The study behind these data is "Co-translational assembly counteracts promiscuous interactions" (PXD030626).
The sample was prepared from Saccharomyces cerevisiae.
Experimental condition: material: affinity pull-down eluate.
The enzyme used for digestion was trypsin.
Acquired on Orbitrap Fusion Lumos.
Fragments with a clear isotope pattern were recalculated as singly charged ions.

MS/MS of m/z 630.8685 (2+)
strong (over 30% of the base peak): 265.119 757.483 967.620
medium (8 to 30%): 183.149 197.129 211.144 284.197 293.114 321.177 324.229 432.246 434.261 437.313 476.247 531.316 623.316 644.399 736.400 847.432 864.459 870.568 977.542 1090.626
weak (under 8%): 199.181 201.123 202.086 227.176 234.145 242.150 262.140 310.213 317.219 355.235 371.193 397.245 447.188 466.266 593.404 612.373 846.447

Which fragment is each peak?
736.400 y7, 284.197 b3, 977.542 y9, 864.459 y8, 623.316 y6, 847.432 y8-NH3, 476.247 y5, 1090.626 y10, 846.447 y8-H2O, 355.235 internal LLQ

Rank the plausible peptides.
GILLQLFGGTNK
Estimated confidence: secure, 99%